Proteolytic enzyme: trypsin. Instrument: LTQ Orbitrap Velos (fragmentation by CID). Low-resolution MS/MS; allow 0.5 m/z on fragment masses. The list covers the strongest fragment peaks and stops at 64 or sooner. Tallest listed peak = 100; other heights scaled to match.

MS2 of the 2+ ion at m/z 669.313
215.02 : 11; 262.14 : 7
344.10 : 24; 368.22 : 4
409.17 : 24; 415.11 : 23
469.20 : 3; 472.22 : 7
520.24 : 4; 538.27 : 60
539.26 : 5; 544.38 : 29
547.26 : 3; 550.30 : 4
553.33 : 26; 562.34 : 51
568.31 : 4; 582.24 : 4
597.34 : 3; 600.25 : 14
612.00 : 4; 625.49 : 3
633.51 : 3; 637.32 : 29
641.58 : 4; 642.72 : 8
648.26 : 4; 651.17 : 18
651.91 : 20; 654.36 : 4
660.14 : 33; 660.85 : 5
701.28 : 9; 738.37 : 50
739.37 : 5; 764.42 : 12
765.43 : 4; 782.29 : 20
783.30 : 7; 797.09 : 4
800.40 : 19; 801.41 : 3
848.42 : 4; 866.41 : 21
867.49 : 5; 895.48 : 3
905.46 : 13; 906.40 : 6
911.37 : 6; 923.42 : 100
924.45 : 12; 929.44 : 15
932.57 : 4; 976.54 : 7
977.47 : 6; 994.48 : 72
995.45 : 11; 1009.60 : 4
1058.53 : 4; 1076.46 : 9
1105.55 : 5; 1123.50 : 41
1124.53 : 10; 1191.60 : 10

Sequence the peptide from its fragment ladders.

The precursor's neutral mass is 1336.611 Da, given m/z 669.313 and charge 2+.

y ladder, read from the C-terminal end, beginning with water plus a proton (19.018):
y2 262.14: +243.12 = possibly D + K/Q, or E + N, or G + W, or R + S (order not shown)
y3 409.17: +147.03 = F
y4 538.27: +129.10 = E
y5 637.32: +99.05 = V
y6 738.37: +101.05 = T
y7 866.41: +128.04 = K/Q
y8 923.42: +57.01 = G
y9 994.48: +71.06 = A
y10 1123.50: +129.02 = E
Whole peptide (MH+) minus the last y ion: 214.12 = possibly D + V, or L/I + T (order not shown)

Stepping through the b ions from the N-terminus, beginning from a proton (1.007):
b2 215.02: +214.01 = possibly D + V, or L/I + T (order not shown)
b3 344.10: +129.08 = E
b4 415.11: +71.01 = A
b5 472.22: +57.11 = G
b6 600.25: +128.03 = K/Q
b7 701.28: +101.03 = T
b8 800.40: +99.12 = V
b9 929.44: +129.04 = E
b10 1076.46: +147.02 = F
b11 1191.60: +115.14 = D
From the final b ion to the whole peptide (MH+ minus water): 128.01 = K/Q

Result: [gap 214.01]EAG(K/Q)TVEFD(K/Q), incomplete where a mass is shown.

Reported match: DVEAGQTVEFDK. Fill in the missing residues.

The gap of 214.01 is DV, calculated 214.095.
Peptide mass: 1336.615 Da (calculated).

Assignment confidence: firm, 99%
Peak labels: b2 at 215.02, y2 at 262.14, b3 at 344.10, y3 at 409.17, b4 at 415.11, b5 at 472.22, y4-H2O at 520.24, y4 at 538.27, y4 iso1 at 539.26, y10-H2O++ at 553.33, y10++ at 562.34, b6-H2O at 582.24, b6 at 600.25, y5 at 637.32, p-H2O++ at 660.14, b7 at 701.28, y6 at 738.37, y6 iso1 at 739.37, b8-H2O at 782.29, b8 at 800.40, b8 iso1 at 801.41, y7-H2O at 848.42, y7 at 866.41, y7 iso1 at 867.49, y8-H2O at 905.46, b9-H2O at 911.37, y8 at 923.42, y8 iso1 at 924.45, b9 at 929.44, y9-H2O at 976.54, y9 at 994.48, y9 iso1 at 995.45, b10-H2O at 1058.53, b10 at 1076.46, y10-H2O at 1105.55, y10 at 1123.50, y10 iso1 at 1124.53, b11 at 1191.60